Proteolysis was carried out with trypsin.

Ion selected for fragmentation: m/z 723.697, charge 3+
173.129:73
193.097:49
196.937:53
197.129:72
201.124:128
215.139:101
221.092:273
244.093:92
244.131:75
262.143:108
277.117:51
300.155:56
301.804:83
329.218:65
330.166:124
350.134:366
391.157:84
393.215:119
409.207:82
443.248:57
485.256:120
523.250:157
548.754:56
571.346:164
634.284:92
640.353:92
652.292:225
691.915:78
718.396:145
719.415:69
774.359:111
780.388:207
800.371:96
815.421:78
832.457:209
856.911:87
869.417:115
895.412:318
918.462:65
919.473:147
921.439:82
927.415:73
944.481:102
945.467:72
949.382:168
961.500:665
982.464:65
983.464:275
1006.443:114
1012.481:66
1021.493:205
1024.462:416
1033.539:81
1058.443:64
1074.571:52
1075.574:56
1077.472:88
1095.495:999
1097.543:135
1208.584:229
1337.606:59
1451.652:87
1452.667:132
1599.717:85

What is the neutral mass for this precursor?
In daltons, 2168.069, from (m/z − 1.00728) × 3.

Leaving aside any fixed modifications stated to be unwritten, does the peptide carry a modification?
No, none to report.

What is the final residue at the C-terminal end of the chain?
Lysine, K.

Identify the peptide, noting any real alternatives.
KSLELFNEIAEDKENFDK (confidence 99%)

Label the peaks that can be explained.
y9 at 1095.495, b8 at 961.500, y8 at 1024.462, y7 at 895.412, y10 at 1208.584, y5 at 652.292, b7 at 832.457, y6 at 780.388, b5 at 571.346, y4 at 523.250, y12+i at 1452.667, int(SL) at 201.124, int(SLE) at 330.166, y8-H2O at 1006.443, y2 at 262.143, b8-NH3 at 944.481, y5-H2O at 634.284, int(NE) at 244.093, y9-H2O at 1077.472, y12 at 1451.652, y3 at 409.207, b7-NH3 at 815.421, y2-H2O at 244.131, int(SL-CO) at 173.129, b16-H2O²⁺ at 945.467, y17-NH3²⁺ at 1012.481, b3 at 329.218, y11 at 1337.606, int(SLEL) at 443.248, b9+i at 1075.574, b9 at 1074.571

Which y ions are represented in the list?
y2, y3, y4, y5, y6, y7, y8, y9, y10, y11 and y12.

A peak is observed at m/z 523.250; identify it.
mz=523.250; ion=y4; description=the last 4 residues (NFDK), charge 1+

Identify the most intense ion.
The peak at m/z 1095.495 is y9: the last 9 residues (AEDKENFDK), charge 1+.